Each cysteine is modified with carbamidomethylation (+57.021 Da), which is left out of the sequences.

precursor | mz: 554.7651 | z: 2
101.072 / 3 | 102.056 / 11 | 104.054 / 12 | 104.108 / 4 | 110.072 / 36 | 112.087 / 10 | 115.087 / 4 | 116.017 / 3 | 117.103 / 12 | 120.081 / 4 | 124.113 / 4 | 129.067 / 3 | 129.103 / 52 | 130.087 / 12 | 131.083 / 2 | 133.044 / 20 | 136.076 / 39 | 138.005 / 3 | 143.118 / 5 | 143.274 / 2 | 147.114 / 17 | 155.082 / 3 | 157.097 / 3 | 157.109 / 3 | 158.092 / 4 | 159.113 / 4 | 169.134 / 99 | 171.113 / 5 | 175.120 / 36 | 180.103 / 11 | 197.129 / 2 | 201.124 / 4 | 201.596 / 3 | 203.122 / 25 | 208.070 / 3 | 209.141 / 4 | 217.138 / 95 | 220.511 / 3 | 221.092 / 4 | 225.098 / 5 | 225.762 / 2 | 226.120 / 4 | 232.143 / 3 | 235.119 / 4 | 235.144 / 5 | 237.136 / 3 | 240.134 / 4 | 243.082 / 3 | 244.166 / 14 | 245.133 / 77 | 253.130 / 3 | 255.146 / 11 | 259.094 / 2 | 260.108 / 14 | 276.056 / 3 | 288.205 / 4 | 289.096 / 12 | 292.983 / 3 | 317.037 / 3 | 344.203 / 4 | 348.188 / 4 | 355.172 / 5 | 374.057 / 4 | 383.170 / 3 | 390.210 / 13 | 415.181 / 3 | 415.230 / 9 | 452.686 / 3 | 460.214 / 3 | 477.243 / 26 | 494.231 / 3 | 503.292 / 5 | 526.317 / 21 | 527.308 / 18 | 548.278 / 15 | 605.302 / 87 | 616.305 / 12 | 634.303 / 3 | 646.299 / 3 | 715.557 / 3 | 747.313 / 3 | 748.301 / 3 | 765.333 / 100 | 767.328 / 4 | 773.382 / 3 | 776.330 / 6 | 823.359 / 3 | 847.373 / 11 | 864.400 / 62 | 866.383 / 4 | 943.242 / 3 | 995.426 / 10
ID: LMVCGASGTGR [99%]
Elemental formula: C43H77N15O15S2 | Explained intensity: 52% | Bond coverage: 8 of 10 | Organism: Neurospora crassa | Measured neutral mass: 1107.516 Da | Termini: one end was not made by the enzyme | Order not fixed by the main ion series: L1-M2, G8-T9
Labelled peaks: 175.120 = y1; 232.143 = y2; 390.210 = y4; 477.243 = y5; 548.278 = y6; 605.302 = y7; 765.333 = y8; 383.170 = y8(2+); 864.400 = y9; 245.133 = b2; 344.203 = b3; 157.109 = y1-18; 158.092 = y1-17; 460.214 = y5-17; 747.313 = y8-18; 748.301 = y8-17; 847.373 = y9-17; 217.138 = a2; 101.072 = int GA-28; 129.067 = int GA; 260.108 = int VC; 289.096 = int CGA; 104.054 = imm(M); 112.087 = imm(R-17); 133.044 = imm(C(cam))

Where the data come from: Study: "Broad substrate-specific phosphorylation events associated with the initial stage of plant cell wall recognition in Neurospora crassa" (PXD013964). This one is from Neurospora crassa. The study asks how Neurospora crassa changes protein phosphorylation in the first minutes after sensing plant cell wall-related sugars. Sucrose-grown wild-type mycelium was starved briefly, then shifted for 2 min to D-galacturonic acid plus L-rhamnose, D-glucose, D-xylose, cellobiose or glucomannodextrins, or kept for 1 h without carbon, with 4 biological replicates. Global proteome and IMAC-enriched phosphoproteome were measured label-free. Conditions of this sample: strain: FGSC 2489; genotype: wild type; medium: Vogel's salts, pre-grown on 2% sucrose; treatment: cellobiose; dose: 0.5%; time: 2 minute. The enzyme used for digestion was trypsin. Acquisition instrument: Q Exactive.